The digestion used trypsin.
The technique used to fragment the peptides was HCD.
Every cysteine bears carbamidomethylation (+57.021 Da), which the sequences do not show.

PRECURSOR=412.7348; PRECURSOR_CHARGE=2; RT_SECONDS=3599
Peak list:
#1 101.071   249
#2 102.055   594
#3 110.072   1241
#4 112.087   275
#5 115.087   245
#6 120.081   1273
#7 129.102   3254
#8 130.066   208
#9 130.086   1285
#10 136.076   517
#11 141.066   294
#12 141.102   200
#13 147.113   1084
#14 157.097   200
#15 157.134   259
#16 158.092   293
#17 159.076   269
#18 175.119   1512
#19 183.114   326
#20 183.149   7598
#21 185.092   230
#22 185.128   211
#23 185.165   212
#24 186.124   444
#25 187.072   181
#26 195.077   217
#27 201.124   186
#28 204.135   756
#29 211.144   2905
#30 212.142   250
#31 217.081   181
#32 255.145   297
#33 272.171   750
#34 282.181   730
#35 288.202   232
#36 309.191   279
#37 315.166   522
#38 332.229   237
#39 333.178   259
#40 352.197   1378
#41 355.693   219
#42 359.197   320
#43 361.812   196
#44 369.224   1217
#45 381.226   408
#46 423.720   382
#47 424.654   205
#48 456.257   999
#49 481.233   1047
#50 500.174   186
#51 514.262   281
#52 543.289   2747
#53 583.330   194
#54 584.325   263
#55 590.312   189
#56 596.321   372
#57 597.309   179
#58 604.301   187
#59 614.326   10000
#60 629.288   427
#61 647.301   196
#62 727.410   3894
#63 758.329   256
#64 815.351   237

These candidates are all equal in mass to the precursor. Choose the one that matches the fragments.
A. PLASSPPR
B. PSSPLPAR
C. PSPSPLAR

A, peptide PLASSPPR.

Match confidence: 0.99
Interpreted peaks: 112.087 (R-NH3 immonium); 141.066 (internal AS-H2O); 157.097 (internal SP-CO); 157.134 (internal LA-CO); 158.092 (y1-NH3); 159.076 (internal AS); 175.119 (y1); 183.149 (a2); 185.092 (internal SP); 185.128 (internal LA); 211.144 (b2); 255.145 (y2-NH3); 272.171 (y2); 282.181 (b3); 352.197 (y3-NH3); 355.693 (y7-NH3^2); 369.224 (y3); 456.257 (y4); 543.289 (y5); 596.321 (y6-H2O); 614.326 (y6); 727.410 (y7)